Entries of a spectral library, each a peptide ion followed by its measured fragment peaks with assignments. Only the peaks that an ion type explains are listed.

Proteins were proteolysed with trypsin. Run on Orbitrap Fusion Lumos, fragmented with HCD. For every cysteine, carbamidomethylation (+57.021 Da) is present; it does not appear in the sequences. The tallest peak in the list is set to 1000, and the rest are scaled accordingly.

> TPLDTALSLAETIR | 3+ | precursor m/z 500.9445
m=157.133;h=29 [int(AL-CO)]
m=158.091;h=26 [y1-NH3]
m=171.112;h=23 [a2]
m=173.091;h=45 [int(TA)]
m=173.127;h=122 [int(LS-CO)]
m=175.118;h=214 [y1]
m=183.148;h=25 [int(PL-CO)]
m=185.128;h=24 [int(AL)]
m=199.106;h=34 [b2]
m=201.086;h=71 [int(AE)]
m=201.122;h=49 [int(LS)]
m=211.143;h=22 [int(PL)]
m=215.138;h=36 [int(TI)]
m=271.175;h=44 [y2-NH3]
m=288.202;h=114 [y2]
m=302.133;h=26 [int(AET)]
m=312.190;h=24 [b3]
m=326.170;h=179 [int(PLD)]
m=389.249;h=275 [y3]
m=401.202;h=37 [int(LDTA)]
m=409.207;h=60 [b4-H2O]
m=427.217;h=131 [b4]
m=498.254;h=77 [int(PLDTA)]
m=510.254;h=46 [b5-H2O]
m=518.291;h=557 [y4]
m=528.264;h=90 [b5]
m=571.312;h=69 [y5-H2O]
m=581.290;h=177 [b6-H2O]
m=589.327;h=1000 [y5]
m=599.301;h=243 [b6]
m=611.336;h=42 [int(PLDTAL)]
m=684.392;h=44 [a7]
m=694.373;h=44 [b7-H2O]
m=702.411;h=209 [y6]
m=712.384;h=91 [b7]
m=771.430;h=42 [y7-H2O]
m=781.404;h=206 [b8-H2O]
m=789.441;h=265 [y7]
m=799.415;h=74 [b8]
m=894.489;h=26 [b9-H2O]
Certainty: 0.99

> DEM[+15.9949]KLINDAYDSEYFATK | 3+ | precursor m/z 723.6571
m=217.080;h=193 [a2]
m=230.076;h=164 [int(ND)]
m=230.148;h=42 [y2-H2O]
m=245.075;h=130 [b2]
m=248.159;h=180 [y2]
m=251.101;h=48 [int(YD-CO)]
m=276.136;h=62 [int(M[+15.9949]K)]
m=279.095;h=109 [int(YD)]
m=301.113;h=102 [int(NDA)]
m=311.137;h=53 [int(YF)]
m=314.096;h=61 [int(DSE-H2O)]
m=319.196;h=290 [y3]
m=332.107;h=81 [int(DSE)]
m=343.160;h=57 [int(IND)]
m=380.143;h=61 [int(SEY)]
m=392.110;h=107 [b3]
m=430.711;h=65 [b7++]
m=466.263;h=264 [y4]
m=488.223;h=244 [b8++]
m=495.169;h=109 [int(YDSE)]
m=520.204;h=96 [b4]
m=569.289;h=54 [b5-CH4SO]
m=615.276;h=91 [b5-H2O]
m=629.326;h=365 [y5]
m=633.287;h=272 [b5]
m=682.374;h=55 [b6-CH4SO]
m=718.378;h=43 [a6]
m=746.371;h=242 [b6]
m=758.366;h=175 [y6]
m=845.398;h=546 [y7]
m=860.409;h=62 [b7]
m=911.441;h=57 [b8-CH4SO]
m=942.413;h=150 [y8-H2O]
m=960.424;h=1000 [y8]
m=975.439;h=163 [b8]
m=982.478;h=51 [b9-CH4SO]
m=1029.448;h=77 [b9-NH3]
m=1046.475;h=161 [b9]
m=1105.476;h=89 [y9-H2O]
m=1123.485;h=586 [y9]
m=1194.521;h=116 [y10]
m=1309.551;h=54 [y11]
Certainty: 0.99

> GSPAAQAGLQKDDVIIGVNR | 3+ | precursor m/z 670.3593
m=169.096;h=176 [int(PA)]
m=175.118;h=195 [y1]
m=224.102;h=85 [b3-H2O]
m=240.132;h=251 [int(PAA)]
m=257.159;h=81 [int(QK)]
m=271.138;h=72 [int(AAQ)]
m=289.160;h=76 [y2]
m=313.148;h=96 [b4]
m=368.190;h=205 [int(PAAQ)]
m=370.205;h=81 [int(QAGL)]
m=388.229;h=104 [y3]
m=439.229;h=94 [int(PAAQA)]
m=445.249;h=956 [y4]
m=558.332;h=1000 [y5]
m=564.819;h=132 [y10++]
m=622.341;h=203 [y18+++]
m=713.899;h=192 [y13++]
m=749.416;h=342 [y14++]
m=770.482;h=239 [y7]
m=804.440;h=95 [y15-H2O++]
m=804.937;h=350 [y15-NH3++]
m=813.441;h=111 [y15++]
m=840.454;h=90 [y16-NH3++]
m=848.964;h=585 [y16++]
m=884.482;h=479 [y17++]
m=933.008;h=289 [y18++]
m=1000.534;h=450 [y9]
m=1128.629;h=263 [y10]
m=1256.686;h=129 [y11]
m=1426.787;h=96 [y13]
Certainty: 0.99